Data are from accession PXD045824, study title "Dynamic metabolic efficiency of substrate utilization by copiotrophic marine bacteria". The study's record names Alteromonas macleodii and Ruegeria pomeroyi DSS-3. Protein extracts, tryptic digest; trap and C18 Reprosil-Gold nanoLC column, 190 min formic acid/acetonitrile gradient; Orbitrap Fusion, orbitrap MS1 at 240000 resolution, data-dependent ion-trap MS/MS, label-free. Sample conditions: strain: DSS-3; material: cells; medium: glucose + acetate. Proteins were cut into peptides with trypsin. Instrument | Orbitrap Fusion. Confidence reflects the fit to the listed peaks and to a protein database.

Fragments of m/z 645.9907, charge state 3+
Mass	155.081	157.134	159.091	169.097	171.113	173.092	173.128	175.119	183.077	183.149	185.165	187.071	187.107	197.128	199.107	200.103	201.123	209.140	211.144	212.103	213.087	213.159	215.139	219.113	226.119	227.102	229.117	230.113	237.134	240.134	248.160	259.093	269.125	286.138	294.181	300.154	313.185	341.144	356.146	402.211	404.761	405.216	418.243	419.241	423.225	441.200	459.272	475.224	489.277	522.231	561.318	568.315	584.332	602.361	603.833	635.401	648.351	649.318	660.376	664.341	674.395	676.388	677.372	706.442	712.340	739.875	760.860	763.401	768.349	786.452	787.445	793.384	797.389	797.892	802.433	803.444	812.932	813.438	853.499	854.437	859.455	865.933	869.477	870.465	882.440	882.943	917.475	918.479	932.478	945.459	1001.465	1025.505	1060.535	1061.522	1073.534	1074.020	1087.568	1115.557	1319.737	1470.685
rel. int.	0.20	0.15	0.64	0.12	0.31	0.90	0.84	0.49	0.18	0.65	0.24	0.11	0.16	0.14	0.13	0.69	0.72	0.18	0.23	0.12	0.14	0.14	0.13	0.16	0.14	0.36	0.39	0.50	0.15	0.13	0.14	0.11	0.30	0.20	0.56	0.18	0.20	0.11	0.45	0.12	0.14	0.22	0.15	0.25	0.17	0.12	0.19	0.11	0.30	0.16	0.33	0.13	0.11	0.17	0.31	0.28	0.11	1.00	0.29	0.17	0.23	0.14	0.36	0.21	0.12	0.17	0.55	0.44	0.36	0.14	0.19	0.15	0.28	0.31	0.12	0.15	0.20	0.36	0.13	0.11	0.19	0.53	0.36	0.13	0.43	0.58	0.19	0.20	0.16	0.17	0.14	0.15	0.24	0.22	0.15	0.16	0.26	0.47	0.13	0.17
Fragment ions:
  155.081 b(2)-H2O
  173.092 b(2)
  212.103 b(3)-H2O
  230.113 b(3)
  294.181 y(2)
  405.216 y(3)-H2O
  423.225 y(3)
  649.318 y(5)
  739.875 y(12)^2
  797.389 y(13)^2
  797.892 y(13)^2 iso1
  859.455 y(7)
  882.440 y(15)^2
  882.943 y(15)^2 iso1
Peptide call: TAGLDAFNRMPIPEEFK
Conf.: confident, 99%
Modifications: none | Molecular formula: C87H134N22O26S | Theoretical neutral mass: 1934.9560 Da | Intensity explained: 21% | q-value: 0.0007 | Precursor neutral mass: 1934.950 Da